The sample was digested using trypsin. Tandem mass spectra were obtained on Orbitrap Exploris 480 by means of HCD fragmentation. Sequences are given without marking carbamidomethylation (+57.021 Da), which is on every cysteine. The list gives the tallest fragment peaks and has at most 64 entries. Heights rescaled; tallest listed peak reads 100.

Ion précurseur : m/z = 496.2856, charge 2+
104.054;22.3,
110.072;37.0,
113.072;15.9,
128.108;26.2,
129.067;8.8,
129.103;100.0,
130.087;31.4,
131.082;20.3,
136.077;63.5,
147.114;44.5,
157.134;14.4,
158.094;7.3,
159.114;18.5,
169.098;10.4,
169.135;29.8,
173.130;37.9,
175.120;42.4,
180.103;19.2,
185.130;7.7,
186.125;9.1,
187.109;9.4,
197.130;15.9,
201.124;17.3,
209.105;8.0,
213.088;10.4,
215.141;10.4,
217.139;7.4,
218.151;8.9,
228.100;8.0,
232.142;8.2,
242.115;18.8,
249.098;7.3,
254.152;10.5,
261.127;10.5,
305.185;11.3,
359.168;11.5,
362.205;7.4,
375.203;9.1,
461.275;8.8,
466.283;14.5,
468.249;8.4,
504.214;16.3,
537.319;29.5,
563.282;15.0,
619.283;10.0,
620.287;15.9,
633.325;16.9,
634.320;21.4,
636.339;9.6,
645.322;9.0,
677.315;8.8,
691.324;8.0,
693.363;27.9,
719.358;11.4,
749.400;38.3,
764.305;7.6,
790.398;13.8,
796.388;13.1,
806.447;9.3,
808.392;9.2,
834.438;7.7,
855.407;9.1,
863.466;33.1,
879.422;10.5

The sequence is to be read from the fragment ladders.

Precursor m/z = 496.2856, charge = 2+, neutral mass = 990.557 Da.

y ladder, read from the C-terminal end, beginning with water plus a proton (19.018):
y1 147.114: +128.096 = K
y2 218.151: +71.037 = A
y3 305.185: +87.034 = S
y4 468.249: +163.064 = Y
y6 636.339: +168.090 = a mass that would fit A + P
y7 693.363: +57.024 = G
y8 806.447: +113.084 = L/I
y9 863.466: +57.019 = G
Interval from the last y ion to the full peptide (MH+): 128.10 = K

That gives KGLG<gap 168.090>YSAK; these steps do not settle the rest. Each L may be isoleucine.

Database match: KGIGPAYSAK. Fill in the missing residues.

The gap of 168.090 is PA, calculated 168.090.
Peptide mass: 990.550 Da (calculated).

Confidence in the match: 0.99
Peak assignments: 129.103 -> y1-H2O; 130.087 -> y1-NH3; 136.077 -> imm(Y); 147.114 -> y1; 169.098 -> b2-NH3; 186.125 -> b2; 201.124 -> y2-NH3; 218.151 -> y2; 254.152 -> b6-NH3++; 305.185 -> y3; 468.249 -> y4; 636.339 -> y6; 693.363 -> y7; 806.447 -> y8; 863.466 -> y9